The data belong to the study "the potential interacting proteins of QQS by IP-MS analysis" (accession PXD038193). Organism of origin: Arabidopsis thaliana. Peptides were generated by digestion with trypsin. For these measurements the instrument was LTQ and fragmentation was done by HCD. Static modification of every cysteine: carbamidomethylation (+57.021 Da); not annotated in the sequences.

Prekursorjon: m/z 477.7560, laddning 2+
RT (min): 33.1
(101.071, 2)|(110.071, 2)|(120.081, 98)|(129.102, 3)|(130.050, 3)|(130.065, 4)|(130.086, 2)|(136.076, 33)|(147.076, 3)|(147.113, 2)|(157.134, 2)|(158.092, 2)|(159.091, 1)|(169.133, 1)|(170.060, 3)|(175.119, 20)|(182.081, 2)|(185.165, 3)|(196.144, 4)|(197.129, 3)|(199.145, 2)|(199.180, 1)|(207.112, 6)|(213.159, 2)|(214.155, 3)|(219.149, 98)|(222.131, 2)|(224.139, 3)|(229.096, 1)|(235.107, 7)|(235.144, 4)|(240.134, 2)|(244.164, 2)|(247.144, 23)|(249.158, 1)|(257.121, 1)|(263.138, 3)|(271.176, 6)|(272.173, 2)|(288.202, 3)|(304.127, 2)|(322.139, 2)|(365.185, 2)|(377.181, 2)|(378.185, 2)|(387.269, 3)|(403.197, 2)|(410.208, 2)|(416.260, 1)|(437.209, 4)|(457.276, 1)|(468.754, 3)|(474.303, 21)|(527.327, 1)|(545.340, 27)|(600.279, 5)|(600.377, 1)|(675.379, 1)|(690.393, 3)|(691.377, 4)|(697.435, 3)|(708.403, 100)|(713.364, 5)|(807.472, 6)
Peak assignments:
175.12	y1 +R
437.21	y3 +FD
600.28	y4 +Y
713.36	y5 +L
158.09	y1-17
224.14	b2-18
101.07	a1
214.16	a2
468.75	parent-18^2+
120.08	Imm-F
136.08	Imm-Y
Ranking:
1. QLLYFDR (probable, 95%)
Formula: C45H67N11O12 | Bond coverage: 4 of 6 | Measured neutral mass: 953.497 Da